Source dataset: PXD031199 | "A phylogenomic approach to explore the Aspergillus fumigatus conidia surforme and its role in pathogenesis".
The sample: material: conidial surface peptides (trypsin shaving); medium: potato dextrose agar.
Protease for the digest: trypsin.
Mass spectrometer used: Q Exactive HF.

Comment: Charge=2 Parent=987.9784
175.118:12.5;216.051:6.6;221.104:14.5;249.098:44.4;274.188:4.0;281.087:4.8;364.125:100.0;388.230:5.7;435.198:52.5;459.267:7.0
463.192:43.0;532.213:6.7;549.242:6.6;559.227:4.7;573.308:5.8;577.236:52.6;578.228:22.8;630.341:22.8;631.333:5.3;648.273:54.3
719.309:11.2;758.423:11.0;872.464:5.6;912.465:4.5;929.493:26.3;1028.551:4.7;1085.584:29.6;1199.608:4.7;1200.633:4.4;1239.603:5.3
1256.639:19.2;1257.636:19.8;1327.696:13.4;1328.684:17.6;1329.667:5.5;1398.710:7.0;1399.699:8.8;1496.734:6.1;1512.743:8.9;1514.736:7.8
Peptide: none found
Precursor neutral mass: 1973.942 Da